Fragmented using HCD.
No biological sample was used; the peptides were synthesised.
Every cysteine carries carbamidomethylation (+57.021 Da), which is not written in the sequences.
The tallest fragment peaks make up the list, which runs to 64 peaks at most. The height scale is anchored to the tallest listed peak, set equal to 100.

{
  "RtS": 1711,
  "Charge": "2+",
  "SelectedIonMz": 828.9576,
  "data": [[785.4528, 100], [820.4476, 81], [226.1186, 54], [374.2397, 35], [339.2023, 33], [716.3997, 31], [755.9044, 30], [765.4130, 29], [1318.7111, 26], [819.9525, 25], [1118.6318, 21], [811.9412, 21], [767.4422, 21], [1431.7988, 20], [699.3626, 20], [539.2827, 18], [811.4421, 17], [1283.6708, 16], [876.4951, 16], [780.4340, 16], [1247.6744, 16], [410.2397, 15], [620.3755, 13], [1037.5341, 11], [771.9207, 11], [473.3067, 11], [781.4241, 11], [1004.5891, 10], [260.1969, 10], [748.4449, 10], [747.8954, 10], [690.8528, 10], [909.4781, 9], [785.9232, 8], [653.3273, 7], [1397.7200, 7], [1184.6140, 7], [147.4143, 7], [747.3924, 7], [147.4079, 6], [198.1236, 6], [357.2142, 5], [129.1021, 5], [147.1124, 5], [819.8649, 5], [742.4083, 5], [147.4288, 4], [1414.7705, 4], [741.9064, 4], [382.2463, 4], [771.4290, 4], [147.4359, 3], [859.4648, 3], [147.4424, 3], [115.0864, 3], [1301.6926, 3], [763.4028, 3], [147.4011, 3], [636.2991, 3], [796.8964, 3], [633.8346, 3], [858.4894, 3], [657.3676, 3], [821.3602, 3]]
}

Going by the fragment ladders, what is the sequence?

Precursor m/z = 828.9576, charge = 2+, neutral mass = 1655.901 Da.

y series, read from the C-terminus, starting from water plus a proton (19.018):
y1 147.1124: +128.0946 = K
y2 260.1969: +113.0845 = L/I
y3 374.2397: +114.0428 = N
y4 473.3067: +99.0670 = V
y5 620.3755: +147.0688 = F
y7 876.4951: +256.1196 = possibly Q + Q
y8 1004.5891: +128.0940 = K
y9 1118.6318: +114.0427 = N
y10 1247.6744: +129.0426 = E
y11 1318.7111: +71.0367 = A
y12 1431.7988: +113.0877 = L/I
Step from the last y ion to MH+: 225.11 = a gap consistent with P + Q

b ions: N-terminus first, starting mass one proton (1.007):
b2 226.1186: +225.1113 = a gap consistent with P + Q
b3 339.2023: +113.0837 = L/I
b4 410.2397: +71.0374 = A
b5 539.2827: +129.0430 = E
b6 653.3273: +114.0446 = N
b7 781.4241: +128.0968 = K
b8 909.4781: +128.0540 = Q
b9 1037.5341: +128.0560 = Q
b10 1184.6140: +147.0799 = F
b11 1283.6708: +99.0568 = V
b12 1397.7200: +114.0492 = N
Spacing between the final b ion and MH+ minus water: 241.18 = a gap consistent with K + L/I

Reading, N- to C-terminus: [225.1113 Da]LAENKQQFVNLK (unresolved stretches are given as masses). Leu and Ile weigh the same, so both are written L.

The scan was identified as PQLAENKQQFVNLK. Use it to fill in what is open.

The gap of 225.1113 is PQ, calculated 225.111.
Total: 1655.900 Da calculated, 1655.901 Da from the precursor.

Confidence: 0.99
Labelled peaks: y1-H2O at 129.1021, y1 at 147.1124, a2 at 198.1236, b2 at 226.1186, y2 at 260.1969, b3 at 339.2023, y3-NH3 at 357.2142, y3 at 374.2397, a4 at 382.2463, b4 at 410.2397, y4 at 473.3067, b5 at 539.2827, y5 at 620.3755, b6-NH3 at 636.2991, b6 at 653.3273, b12-NH3²⁺ at 690.8528, b12²⁺ at 699.3626, y12²⁺ at 716.3997, b13-NH3²⁺ at 747.3924, b13-NH3²⁺+i at 747.8954, b13²⁺ at 755.9044, b7-H2O at 763.4028, y13-H2O²⁺ at 771.4290, y13-NH3²⁺ at 771.9207, y13²⁺ at 780.4340, b7 at 781.4241, precursor-H2O²⁺ at 819.9525, precursor-NH3²⁺ at 820.4476, y7-NH3 at 859.4648, y7 at 876.4951, b8 at 909.4781, y8 at 1004.5891, b9 at 1037.5341, y9 at 1118.6318, b10 at 1184.6140, y10 at 1247.6744, b11 at 1283.6708, y11-NH3 at 1301.6926, y11 at 1318.7111, b12 at 1397.7200, y12-NH3 at 1414.7705, y12 at 1431.7988